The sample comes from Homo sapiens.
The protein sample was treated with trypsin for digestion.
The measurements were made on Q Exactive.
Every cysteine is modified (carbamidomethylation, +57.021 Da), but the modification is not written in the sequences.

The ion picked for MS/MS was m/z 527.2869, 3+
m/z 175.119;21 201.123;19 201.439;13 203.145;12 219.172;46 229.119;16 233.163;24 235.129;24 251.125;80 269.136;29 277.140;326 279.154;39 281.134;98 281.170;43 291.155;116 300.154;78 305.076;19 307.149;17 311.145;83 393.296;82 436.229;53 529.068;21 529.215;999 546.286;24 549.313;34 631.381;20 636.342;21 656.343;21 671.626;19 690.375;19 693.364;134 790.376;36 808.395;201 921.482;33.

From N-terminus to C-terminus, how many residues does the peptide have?
14 residues long.

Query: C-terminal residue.
Arginine, i.e. R.

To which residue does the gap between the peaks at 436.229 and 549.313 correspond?
Peak-to-peak difference 113.084; matches leucine or isoleucine (L/I), residue mass 113.084.

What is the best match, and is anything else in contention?
ADIVFLLDGSINFR (confidence 0.99)

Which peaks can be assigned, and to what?
y7+ at 808.395 | y6+ at 693.364 | b3+ at 300.154 | y3+ at 436.229 | y7-H2O+ at 790.376 | y4+ at 549.313 | y8+ at 921.482 | b5+ at 546.286 | y1+ at 175.119 | y5+ at 636.342